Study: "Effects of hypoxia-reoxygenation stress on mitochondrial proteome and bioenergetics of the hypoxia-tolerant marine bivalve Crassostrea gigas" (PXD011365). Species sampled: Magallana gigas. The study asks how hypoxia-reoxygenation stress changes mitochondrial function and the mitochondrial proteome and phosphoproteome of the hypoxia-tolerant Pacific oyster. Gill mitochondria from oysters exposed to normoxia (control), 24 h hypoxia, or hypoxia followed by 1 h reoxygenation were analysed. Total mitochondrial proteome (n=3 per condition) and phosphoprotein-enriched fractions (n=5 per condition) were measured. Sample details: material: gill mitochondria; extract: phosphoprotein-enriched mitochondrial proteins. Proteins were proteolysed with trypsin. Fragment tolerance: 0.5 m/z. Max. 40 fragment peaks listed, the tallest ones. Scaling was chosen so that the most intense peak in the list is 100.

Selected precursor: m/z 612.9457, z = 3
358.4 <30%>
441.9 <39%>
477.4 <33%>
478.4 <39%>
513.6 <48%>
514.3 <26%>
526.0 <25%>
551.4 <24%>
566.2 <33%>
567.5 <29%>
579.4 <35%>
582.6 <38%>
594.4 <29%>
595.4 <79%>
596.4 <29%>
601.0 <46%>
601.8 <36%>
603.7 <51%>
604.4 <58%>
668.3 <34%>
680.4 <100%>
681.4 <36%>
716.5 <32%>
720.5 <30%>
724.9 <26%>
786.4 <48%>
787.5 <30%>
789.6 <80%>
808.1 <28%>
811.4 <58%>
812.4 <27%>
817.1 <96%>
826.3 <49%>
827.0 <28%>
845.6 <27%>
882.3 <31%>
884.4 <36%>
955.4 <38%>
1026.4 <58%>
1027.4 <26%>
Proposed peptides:
1. GFGGDSSYLAAMNDYIR: 90%
Formula: C80H117N21O27S
Intensity explained: 42%
Bond coverage: 6 of 16
Neutral mass: 1835.815 Da
Order not shown by the fragments: G1-F2, G3-L9, D14-R17
What each peak is:
ion	m/z
y8^2	477.4
b10^2	478.4
b11^2	513.6
y4	566.2
b12^2	579.4
y5	680.4
y5 13C	681.4
y6	811.4
y6 13C	812.4
y15^2	817.1
y7	882.3
b9	884.4
b10	955.4
b11	1026.4
b11 13C	1027.4